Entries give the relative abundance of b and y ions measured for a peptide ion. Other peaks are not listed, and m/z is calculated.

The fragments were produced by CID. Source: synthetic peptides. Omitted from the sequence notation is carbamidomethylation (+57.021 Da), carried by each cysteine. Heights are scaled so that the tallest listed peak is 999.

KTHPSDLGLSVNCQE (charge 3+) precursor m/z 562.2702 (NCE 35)
906.399;20 (y8),
836.426;10 (b8),
779.405;180 (b7),
778.854;480 (y14++),
769.375;999 (b14++),
736.293;190 (y6),
705.346;300 (b13++),
666.321;20 (b6),
649.261;40 (y5),
625.330;340 (b12++),
568.309;70 (b11++),
551.294;90 (b5),
550.193;380 (y4),
518.775;180 (b10++),
475.259;759 (b9++),
464.262;10 (b4),
436.150;30 (y3),
418.717;110 (b8++),
390.206;70 (b7++),
367.209;20 (b3),
333.664;20 (b6++),
276.119;20 (y2)

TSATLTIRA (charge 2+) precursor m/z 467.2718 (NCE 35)
745.457;500 (y7),
674.420;726 (y6),
575.304;182 (b6),
573.372;363 (y5),
460.288;772 (y4),
422.748;999 (b8++),
416.748;182 (y8++),
361.172;227 (b4),
359.240;318 (y3),
337.713;45 (y6++),
260.124;136 (b3),
246.156;136 (y2),
189.087;227 (b2)

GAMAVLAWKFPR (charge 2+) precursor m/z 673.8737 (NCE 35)
1218.682;20 (y10),
1172.629;30 (b11),
1087.641;110 (y9),
1075.576;210 (b10),
1016.604;260 (y8),
928.507;60 (b9),
917.536;999 (y7),
804.452;879 (y6),
800.412;300 (b8),
733.414;819 (y5),
645.363;150 (y11++),
614.333;300 (b7),
609.844;310 (y10++),
586.818;70 (b11++),
547.335;410 (y4),
544.324;150 (y9++),
543.296;220 (b6),
538.292;40 (b10++),
508.806;180 (y8++),
459.271;110 (y7++),
430.212;240 (b5),
419.240;849 (y3),
402.729;150 (y6++),
331.143;260 (b4),
272.172;230 (y2),
260.106;80 (b3)

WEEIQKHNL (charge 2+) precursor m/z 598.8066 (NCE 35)
1010.527;100 (y8),
951.468;50 (b7),
881.484;809 (y7),
814.409;70 (b6),
752.441;370 (y6),
686.314;110 (b5),
639.357;330 (y5),
558.256;190 (b4),
533.259;999 (b8++),
511.299;549 (y4),
505.767;200 (y8++),
476.238;90 (b7++),
445.172;430 (b3),
441.246;460 (y7++),
383.204;370 (y3),
320.182;10 (y5++),
316.129;509 (b2),
246.145;170 (y2)

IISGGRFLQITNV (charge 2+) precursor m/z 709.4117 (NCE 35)
1191.648;180 (y11),
1186.694;330 (b11),
1104.616;40 (y10),
1085.647;709 (b10),
1047.595;20 (y9),
990.573;20 (y8),
972.562;529 (b9),
844.504;420 (b8),
834.472;40 (y7),
731.420;70 (b7),
687.404;200 (y6),
650.872;999 (b12++),
596.328;210 (y11++),
593.851;210 (b11++),
584.352;130 (b6),
574.320;230 (y5),
552.812;20 (y10++),
543.327;170 (b10++),
524.301;10 (y9++),
486.785;40 (b9++),
446.261;170 (y4),
428.250;50 (b5),
333.177;250 (y3),
314.207;20 (b3),
232.129;100 (y2),
227.175;40 (b2)

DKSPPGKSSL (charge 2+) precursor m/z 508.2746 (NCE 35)
772.420;599 (y8),
710.383;50 (b7),
685.388;999 (y7),
588.335;90 (y6),
491.282;30 (y5),
450.761;210 (y9++),
442.727;40 (b9++),
434.261;10 (y4),
428.214;30 (b4),
386.714;10 (y8++),
343.198;40 (y7++),
331.161;310 (b3),
306.166;20 (y3),
294.671;30 (y6++),
244.129;300 (b2)

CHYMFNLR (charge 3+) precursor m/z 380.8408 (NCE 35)
739.269;70 (b5),
592.201;629 (b4),
549.314;470 (y4),
490.742;10 (y7++),
483.702;40 (b7++),
461.160;210 (b3),
427.160;170 (b6++),
422.213;40 (y6++),
402.246;999 (y3),
370.138;350 (b5++),
340.681;20 (y5++),
298.097;50 (b2),
296.604;140 (b4++),
288.203;390 (y2),
275.161;290 (y4++),
231.084;10 (b3++),
201.627;90 (y3++),
175.119;100 (y1)

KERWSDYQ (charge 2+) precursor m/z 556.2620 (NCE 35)
983.422;200 (y7),
965.448;490 (b7),
854.379;170 (y6),
802.384;999 (b6),
698.278;70 (y5),
687.357;50 (b5),
600.325;50 (b4),
512.199;30 (y4),
492.215;140 (y7++),
483.227;679 (b7++),
425.167;20 (y3),
414.246;120 (b3),
401.696;130 (b6++),
344.182;20 (b5++),
310.140;629 (y2),
258.145;20 (b2)

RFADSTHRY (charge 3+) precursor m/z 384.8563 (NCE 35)
678.321;67 (b6),
663.321;40 (y5),
577.273;160 (b5),
576.289;80 (y4),
498.730;27 (y8++),
490.241;839 (b4),
486.244;226 (b8++),
475.241;666 (y3),
425.196;27 (y7++),
408.193;40 (b7++),
375.214;253 (b3),
339.664;40 (b6++),
338.182;173 (y2),
332.164;999 (y5++),
304.177;40 (b2),
289.140;13 (b5++),
288.648;120 (y4++),
245.624;27 (b4++),
238.124;226 (y3++),
182.081;93 (y1)

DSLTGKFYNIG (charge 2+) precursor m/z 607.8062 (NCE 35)
1026.489;240 (b9),
1012.546;20 (y9),
912.446;80 (b8),
899.462;80 (y8),
798.414;80 (y7),
749.383;20 (b7),
741.393;10 (y6),
570.290;999 (b10++),
513.748;150 (b9++),
506.777;50 (y9++),
474.219;10 (b5),
466.230;20 (y4),
417.198;80 (b4),
316.150;10 (b3),
303.166;20 (y3),
189.123;20 (y2)

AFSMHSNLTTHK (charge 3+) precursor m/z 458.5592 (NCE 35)
651.817;170 (y11++),
614.282;60 (b11++),
599.351;20 (y5),
578.282;999 (y10++),
574.244;140 (b5),
534.766;130 (y9++),
495.229;30 (b9++),
486.267;110 (y4),
469.246;90 (y8++),
444.705;20 (b8++),
437.185;60 (b4),
400.717;50 (y7++),
388.163;20 (b7++),
385.219;40 (y3),
357.201;10 (y6++),
306.145;30 (b3),
300.179;20 (y5++),
243.637;20 (y4++),
219.113;130 (b2),
147.113;20 (y1)

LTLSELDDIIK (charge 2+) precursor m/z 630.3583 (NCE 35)
1146.625;79 (y10),
1113.604;123 (b10),
1045.578;999 (y9),
1000.520;90 (b9),
932.494;977 (y8),
887.436;56 (b8),
845.461;449 (y7),
772.409;79 (b7),
716.419;606 (y6),
657.382;67 (b6),
603.335;438 (y5),
573.816;101 (y10++),
544.298;112 (b5),
523.292;550 (y9++),
488.308;146 (y4),
415.255;101 (b4),
373.281;45 (y3),
328.223;22 (b3),
302.171;11 (y5++),
260.197;56 (y2),
215.139;180 (b2)

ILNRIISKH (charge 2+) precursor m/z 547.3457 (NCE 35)
938.615;999 (b8),
867.516;20 (y7),
810.520;70 (b7),
723.488;140 (b6),
610.404;20 (b5),
497.319;30 (b4),
490.804;20 (y8++),
484.288;20 (y4),
469.811;30 (b8++),
434.262;20 (y7++),
405.763;10 (b7++),
371.204;40 (y3),
284.172;10 (y2),
156.077;90 (y1)